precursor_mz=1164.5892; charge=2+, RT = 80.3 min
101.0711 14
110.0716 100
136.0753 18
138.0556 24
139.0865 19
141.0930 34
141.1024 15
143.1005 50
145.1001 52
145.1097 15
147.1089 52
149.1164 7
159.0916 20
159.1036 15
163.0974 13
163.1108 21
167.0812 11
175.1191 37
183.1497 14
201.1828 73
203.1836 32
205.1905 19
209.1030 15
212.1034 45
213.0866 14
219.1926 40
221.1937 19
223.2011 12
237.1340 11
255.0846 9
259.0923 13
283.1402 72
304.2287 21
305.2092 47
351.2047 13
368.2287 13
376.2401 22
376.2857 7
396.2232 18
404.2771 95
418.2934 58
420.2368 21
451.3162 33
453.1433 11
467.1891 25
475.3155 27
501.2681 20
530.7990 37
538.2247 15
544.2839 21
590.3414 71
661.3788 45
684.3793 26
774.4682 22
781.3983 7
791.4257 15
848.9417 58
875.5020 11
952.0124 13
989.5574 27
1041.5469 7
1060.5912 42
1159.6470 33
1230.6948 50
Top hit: [+304.2054]-VADALTNAVAHVDDMPNALS, probability 99%
Chemical formula: C92[13C]7H162N27[15N]O34S; Precursor error: -4.1 ppm; Explained intensity: 44%; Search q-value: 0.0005; Protein: Hemoglobin subunit alpha (HBA1, P69905); Position in protein: 63-82; Cleavage: one end was not made by the enzyme
Peaks accounted for: 501.2681 [y5] | 404.2771 [b1] | 475.3155 [b2] | 590.3414 [b3] | 661.3788 [b4] | 774.4682 [b5] | 875.5020 [b6] | 989.5574 [b7] | 1060.5912 [b8] | 1159.6470 [b9] | 1230.6948 [b10] | 684.3793 [b11^2] | 791.4257 [b13^2] | 848.9417 [b14^2] | 376.2857 [a1] | 283.1402 [int. PNA] | 396.2232 [int. PNAL] | 467.1891 [int. HVDD] | 110.0716 [immonium H] | 305.2092 [cleaved tag]

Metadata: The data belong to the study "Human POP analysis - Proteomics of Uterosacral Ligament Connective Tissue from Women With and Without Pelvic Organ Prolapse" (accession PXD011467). Origin (species): Homo sapiens. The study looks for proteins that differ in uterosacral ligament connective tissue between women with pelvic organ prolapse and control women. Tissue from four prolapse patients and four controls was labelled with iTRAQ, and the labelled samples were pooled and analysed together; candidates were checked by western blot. Experimental condition: material: uterosacral ligament connective tissue. The protease used was trypsin. Instrument | Q Exactive.